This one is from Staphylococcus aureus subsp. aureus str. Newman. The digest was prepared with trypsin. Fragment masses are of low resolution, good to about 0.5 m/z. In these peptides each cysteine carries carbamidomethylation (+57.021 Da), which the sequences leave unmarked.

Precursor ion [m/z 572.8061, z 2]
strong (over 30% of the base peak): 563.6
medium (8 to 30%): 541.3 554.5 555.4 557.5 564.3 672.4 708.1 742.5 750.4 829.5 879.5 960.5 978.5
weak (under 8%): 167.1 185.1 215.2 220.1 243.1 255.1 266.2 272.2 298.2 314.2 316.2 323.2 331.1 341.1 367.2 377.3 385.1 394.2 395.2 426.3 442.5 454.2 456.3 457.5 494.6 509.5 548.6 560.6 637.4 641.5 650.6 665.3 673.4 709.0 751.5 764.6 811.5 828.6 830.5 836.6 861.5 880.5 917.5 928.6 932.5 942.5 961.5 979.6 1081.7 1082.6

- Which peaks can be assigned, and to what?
  y1 +R(+10) (185.1), y2 +M (316.2), y5 +AYS (637.4), y6 +I (750.4), y7 +E (879.5), y8 +V (978.5), b2 +R(+10)V (266.2), b3 +E (395.2), b6 +IAY (742.5), b7 +S (829.5), b8 +M (960.5), y1-H2O (167.1), y2-H2O (298.2), y3-H2O (385.1), y7-H2O (861.5), b3-H2O (377.3), b7-H2O (811.5), b8-H2O (942.5), a8 (932.5), prec-H2O^2 (563.6), y6 iso1 (751.5), b7 iso1 (830.5), y7 iso1 (880.5), y8 iso1 (979.6)

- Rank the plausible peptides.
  {"R(+10)VEIAYSMR(+10)": "very high"}

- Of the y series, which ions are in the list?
  y1, y2, y5, y6, y7 and y8.

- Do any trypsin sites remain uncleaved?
  No site was missed.

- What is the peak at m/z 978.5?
  The ion y8 accounts for m/z 978.5: the last 8 residues (VEIAYSMR), charge 1+.

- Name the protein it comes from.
  Uncharacterized protein (NWMN_0993, A0A0H3K7G2), residues 257 to 265; number of other genes with the same peptide: 1.